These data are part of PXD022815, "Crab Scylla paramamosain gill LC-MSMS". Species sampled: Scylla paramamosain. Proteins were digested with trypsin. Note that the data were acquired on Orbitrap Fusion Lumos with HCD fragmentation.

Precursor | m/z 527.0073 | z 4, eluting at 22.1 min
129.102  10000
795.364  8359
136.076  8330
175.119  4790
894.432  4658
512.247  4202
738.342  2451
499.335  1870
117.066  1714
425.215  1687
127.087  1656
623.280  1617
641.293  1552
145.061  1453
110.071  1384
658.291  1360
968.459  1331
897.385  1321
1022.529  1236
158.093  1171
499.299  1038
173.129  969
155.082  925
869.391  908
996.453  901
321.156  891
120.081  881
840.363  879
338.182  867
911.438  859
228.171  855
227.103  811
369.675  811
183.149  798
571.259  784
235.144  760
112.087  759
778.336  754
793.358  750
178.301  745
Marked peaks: 175.119: y1 +R, 338.182: y2 +Y, 425.215: y3 +S, 512.247: y4 +S, 641.293: y5 +E, 738.342: y6 +P, 369.675: y6^2, 795.364: y7 +G, 894.432: y8 +V, 1022.529: y9 +K, 145.061: b2 +SG, 658.291: b6, 158.093: y1-17, 321.156: y2-17, 623.280: y5-18, 778.336: y7-17, 117.066: a2, 127.087: int GP-28, 155.082: int GP, 227.103: int PE, 228.171: int VK, 112.087: R-17 immonium, 136.076: Y immonium
Match: SGNQRDYYVKVGPESSYR (confidence 0.99)
Modified residues: none
Formula: C91H137N27O31
Backbone bonds with an ion: 11 of 17
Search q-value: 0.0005
Precursor neutral mass: 2104.000 Da
Stretches of unproven order: S1-G2, N3-D6, Y7-V9